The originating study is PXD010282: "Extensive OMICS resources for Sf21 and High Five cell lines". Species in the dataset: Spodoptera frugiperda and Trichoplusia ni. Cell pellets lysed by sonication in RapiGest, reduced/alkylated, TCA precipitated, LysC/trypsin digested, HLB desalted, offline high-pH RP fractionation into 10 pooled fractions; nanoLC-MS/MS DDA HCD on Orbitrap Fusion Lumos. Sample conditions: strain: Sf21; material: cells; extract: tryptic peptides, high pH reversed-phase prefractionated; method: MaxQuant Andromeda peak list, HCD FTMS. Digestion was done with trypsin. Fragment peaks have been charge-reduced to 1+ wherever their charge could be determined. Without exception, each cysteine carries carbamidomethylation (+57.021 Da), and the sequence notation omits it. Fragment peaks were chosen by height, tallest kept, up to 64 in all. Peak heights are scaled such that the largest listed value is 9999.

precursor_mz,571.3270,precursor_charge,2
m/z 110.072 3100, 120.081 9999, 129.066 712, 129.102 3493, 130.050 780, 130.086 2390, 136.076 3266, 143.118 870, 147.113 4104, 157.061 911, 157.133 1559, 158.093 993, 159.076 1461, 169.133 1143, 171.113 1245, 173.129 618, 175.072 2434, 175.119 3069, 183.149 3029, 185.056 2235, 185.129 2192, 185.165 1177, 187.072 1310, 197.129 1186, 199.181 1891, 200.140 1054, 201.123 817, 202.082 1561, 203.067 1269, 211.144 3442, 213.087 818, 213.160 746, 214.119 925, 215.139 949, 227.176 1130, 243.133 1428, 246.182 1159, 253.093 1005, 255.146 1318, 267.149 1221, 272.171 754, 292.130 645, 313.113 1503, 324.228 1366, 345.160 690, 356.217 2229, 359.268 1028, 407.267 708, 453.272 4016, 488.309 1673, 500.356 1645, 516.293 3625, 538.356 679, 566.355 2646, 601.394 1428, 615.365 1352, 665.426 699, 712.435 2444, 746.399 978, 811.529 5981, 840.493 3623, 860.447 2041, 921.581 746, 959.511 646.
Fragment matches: 129.102 is y1-H2O | 130.086 is y1-NH3 | 147.113 is y1 | 175.072 is a2 | 185.056 is b2-H2O | 203.067 is b2 | 246.182 is y2 | 313.113 is b3-H2O | 324.228 is int PLI | 356.217 is int LIE | 359.268 is y3 | 453.272 is int PLIE | 488.309 is y4 | 566.355 is int PLIEL | 601.394 is y5 | 665.426 is int PLIELV | 811.529 is y7 | 921.581 is y8-H2O
Leading candidate: DSQPLIELVK
Chance of being right: 99%
PTMs: none
Chemical formula: C51H88N12O17
Theoretical neutral mass: 1140.6390 Da
Share of listed intensity explained: 34%
Cleavages seen: 7 of 9
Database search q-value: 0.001
Observed mass: 1140.639 Da
Order not shown by the fragments: D1-S2, P4-L5